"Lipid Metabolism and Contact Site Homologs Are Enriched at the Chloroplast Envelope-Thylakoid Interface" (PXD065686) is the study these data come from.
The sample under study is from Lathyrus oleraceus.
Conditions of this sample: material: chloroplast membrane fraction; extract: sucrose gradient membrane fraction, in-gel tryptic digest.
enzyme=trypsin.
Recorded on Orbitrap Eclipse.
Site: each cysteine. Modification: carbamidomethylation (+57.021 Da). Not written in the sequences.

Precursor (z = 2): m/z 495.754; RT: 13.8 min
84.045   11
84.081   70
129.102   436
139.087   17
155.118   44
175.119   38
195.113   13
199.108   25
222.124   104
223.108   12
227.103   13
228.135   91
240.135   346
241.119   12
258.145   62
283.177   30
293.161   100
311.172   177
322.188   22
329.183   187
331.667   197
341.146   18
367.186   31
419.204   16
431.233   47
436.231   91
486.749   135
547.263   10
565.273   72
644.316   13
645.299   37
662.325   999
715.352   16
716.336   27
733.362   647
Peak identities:
84.045,imm. E-H2O
84.081,imm. K-NH3
175.119,y1+
199.108,int PE-CO
227.103,int PE
240.135,b2-H2O+
241.119,b2-NH3+
258.145,b2+
311.172,b3-H2O+
322.188,y2+
329.183,b3+
331.667,y5++
341.146,int PEN
367.186,y6++
419.204,y3-NH3+
431.233,y7++
436.231,y3+
486.749,p-H2O++
547.263,y4-H2O+
565.273,y4+
644.316,y5-H2O+
645.299,y5-NH3+
662.325,y5+
715.352,y6-H2O+
716.336,y6-NH3+
733.362,y6+
Best candidate: EKAPENFR - high
Mods: none; Share of listed intensity explained: 80%; Bonds covered: 7 of 7; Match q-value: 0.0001; Species: Pisum sativum